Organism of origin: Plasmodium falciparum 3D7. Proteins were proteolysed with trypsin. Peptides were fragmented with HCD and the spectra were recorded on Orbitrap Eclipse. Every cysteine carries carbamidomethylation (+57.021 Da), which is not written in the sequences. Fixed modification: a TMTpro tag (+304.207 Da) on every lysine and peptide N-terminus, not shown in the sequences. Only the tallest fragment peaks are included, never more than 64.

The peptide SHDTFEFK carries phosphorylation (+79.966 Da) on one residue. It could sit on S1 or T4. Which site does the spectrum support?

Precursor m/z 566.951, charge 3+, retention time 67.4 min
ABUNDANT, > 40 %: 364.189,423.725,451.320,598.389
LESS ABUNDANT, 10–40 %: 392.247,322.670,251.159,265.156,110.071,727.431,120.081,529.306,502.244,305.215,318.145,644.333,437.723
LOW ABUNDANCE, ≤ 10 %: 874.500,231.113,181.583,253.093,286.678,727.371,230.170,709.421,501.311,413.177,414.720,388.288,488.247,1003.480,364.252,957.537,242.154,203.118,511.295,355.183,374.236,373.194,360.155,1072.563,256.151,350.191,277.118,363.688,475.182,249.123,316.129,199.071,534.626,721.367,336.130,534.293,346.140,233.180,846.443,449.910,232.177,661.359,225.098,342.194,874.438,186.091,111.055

Modification site T4, peptide SHDT[+79.9663]FEFK. When tested against b_2++ at 265.156, b_3++ at 322.670 and b_1+ at 392.247, the placement at T4 holds and the placement at S1 does not.

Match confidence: 0.99
Fragment matches:
110.071  H immonium
120.081  F immonium
225.098  int HD-CO
249.123  int FE-CO
253.093  int HD
256.151  b_2-H2O++
265.156  b_2++
277.118  int FE
305.215  cleaved tag
322.670  b_3++
364.189  b_4-H3PO4++
364.252  a_1+
392.247  b_1+
413.177  b_4++
437.723  b_5-H3PO4++
451.320  y_1+
501.311  a_2+
502.244  b_6-H3PO4++
511.295  b_2-H2O+
529.306  b_2+
534.293  parent-H3PO4+++
534.626  parent-H3PO4+++ M+1
598.389  y_2+
644.333  b_3+
709.421  y_3-H2O+
727.371  b_4-H3PO4+
727.431  y_3+
874.438  b_5-H3PO4+
874.500  y_4+
957.537  y_5-H3PO4+
1003.480  b_6-H3PO4+
1072.563  y_6-H3PO4+